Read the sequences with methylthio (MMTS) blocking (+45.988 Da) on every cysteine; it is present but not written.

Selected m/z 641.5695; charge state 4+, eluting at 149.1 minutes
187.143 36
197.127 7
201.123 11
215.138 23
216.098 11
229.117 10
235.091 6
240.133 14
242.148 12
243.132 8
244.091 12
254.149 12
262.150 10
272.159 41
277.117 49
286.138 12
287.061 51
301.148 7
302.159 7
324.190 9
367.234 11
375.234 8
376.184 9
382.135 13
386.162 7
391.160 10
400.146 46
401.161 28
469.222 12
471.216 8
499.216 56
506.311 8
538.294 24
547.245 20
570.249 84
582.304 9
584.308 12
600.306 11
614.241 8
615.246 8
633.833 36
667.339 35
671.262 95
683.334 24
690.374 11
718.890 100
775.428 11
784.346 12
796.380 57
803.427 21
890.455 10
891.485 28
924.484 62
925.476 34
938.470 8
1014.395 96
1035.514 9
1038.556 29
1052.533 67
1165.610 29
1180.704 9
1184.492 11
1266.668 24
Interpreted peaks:
262.150	y2
375.234	y3
538.294	y4
667.339	y5
796.380	y6
924.484	y7
1052.533	y8
1165.610	y9
1266.668	y10
633.833	y10++
690.374	y11++
718.890	y12++
775.428	y13++
890.455	y15++
287.061	b2
400.146	b3
499.216	b4
614.241	b5
671.262	b6
784.346	b7
1014.395	b9
1184.492	b11
1035.514	y8-NH3
382.135	b3-H2O
471.216	a4
187.143	int IT-CO
197.127	int IT-H2O
201.123	int IS
215.138	int IT
229.117	int LD
242.148	int LQ
254.149	int GIT-H2O
272.159	int GIT
286.138	int N(deam)GL
Likeliest peptide: HCLVN(deam)GLDDIGITLQKEEYISR
Certainty: 0.98
Modifications: deamidation on N5; Chemical formula: C110H179N29O37S2; Mass error: +1.2 ppm; Matched intensity: 67%; Backbone bonds with an ion: 18 of 21; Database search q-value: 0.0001; Species: Saccharomyces cerevisiae; Residues whose order the peaks leave open: H1-C2, S21-R22

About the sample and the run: The sample was taken from Saccharomyces cerevisiae. Experimental condition: material: whole cell lysate, affinity pulldown eluate; medium: YPD; time: mid-exponential phase. Enzyme used for proteolysis: trypsin. Acquisition instrument: Q Exactive.